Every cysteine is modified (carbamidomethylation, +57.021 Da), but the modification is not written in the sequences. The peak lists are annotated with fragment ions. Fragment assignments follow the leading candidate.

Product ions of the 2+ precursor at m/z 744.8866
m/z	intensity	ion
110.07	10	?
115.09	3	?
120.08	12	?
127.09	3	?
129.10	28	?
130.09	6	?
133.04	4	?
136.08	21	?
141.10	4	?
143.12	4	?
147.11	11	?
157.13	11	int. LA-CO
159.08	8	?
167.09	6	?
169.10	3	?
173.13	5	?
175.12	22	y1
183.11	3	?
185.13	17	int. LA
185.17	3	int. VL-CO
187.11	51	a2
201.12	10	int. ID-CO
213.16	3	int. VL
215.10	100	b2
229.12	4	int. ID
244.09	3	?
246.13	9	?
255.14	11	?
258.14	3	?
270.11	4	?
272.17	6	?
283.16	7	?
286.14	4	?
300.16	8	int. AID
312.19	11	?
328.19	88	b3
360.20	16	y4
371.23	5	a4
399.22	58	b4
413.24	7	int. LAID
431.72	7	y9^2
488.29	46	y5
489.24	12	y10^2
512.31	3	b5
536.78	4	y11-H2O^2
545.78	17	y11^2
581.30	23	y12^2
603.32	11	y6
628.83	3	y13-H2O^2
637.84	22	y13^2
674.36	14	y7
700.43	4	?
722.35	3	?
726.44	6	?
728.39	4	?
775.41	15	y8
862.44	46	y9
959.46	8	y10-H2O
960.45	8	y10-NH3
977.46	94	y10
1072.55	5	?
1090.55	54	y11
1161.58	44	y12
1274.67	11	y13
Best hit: DVLAIDSTADKGGAR, 99%
Formula: C61H105N19O24
Precursor error: +0.4 ppm
Explained intensity: 80%
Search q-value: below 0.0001
Protein: RNA helicase (PHATRDRAFT_27821, B7G0R3)
Species: Phaeodactylum tricornutum
Observed mass: 1487.759 Da
Stretches of unproven order: D1-V2, G12-A14

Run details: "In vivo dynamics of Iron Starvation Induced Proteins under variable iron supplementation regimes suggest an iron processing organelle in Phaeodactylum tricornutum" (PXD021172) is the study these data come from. Sample species: Phaeodactylum tricornutum. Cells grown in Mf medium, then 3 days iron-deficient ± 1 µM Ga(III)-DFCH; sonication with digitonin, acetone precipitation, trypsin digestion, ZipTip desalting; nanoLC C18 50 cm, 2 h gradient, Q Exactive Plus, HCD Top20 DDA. Sample conditions: material: cells. Enzyme: trypsin. Measured on Q Exactive Plus.